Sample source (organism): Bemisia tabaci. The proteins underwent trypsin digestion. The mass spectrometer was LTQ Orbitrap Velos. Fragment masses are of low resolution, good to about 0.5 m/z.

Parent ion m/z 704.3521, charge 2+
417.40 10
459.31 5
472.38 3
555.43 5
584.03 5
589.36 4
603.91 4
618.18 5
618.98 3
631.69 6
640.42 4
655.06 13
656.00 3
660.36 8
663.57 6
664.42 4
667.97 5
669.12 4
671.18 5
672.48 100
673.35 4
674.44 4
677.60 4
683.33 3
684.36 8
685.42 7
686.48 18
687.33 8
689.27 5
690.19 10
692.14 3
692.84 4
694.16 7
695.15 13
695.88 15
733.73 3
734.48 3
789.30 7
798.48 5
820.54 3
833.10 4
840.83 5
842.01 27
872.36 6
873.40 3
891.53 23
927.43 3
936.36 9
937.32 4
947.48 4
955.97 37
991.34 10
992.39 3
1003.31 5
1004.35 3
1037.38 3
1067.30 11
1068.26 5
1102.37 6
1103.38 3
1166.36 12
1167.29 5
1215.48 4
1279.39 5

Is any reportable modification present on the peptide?
Affirmative: oxidation on M5.

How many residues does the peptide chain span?
A total of 11 residues.

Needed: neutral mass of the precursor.
Neutral mass: 1406.690 Da; formula: (m/z − 1.00728) × 2.

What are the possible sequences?
1) KLVMM[Oxidation]EQDLER	0.95

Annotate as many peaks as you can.
417.40 is y(3) | 660.36 is y(5) | 789.30 is y(6) | 936.36 is y(7) | 1067.30 is y(8) | 1166.36 is y(9) | 1279.39 is y(10) | 472.38 is b(4) | 991.34 is b(8) | 1215.48 is b(10)-H2O | 695.15 is prec-H2O 2+ | 937.32 is y(7) M+1 | 992.39 is b(8) M+1 | 1068.26 is y(8) M+1 | 1167.29 is y(9) M+1

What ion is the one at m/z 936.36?
The signal at m/z 936.36 is annotated y(7): the last 7 residues (MEQDLER), charge 1+.

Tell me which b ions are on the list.
b4 and b8.

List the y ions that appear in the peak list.
y3, y5, y6, y7, y8, y9 and y10.

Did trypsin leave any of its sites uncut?
Number missed: 1, directly after K1.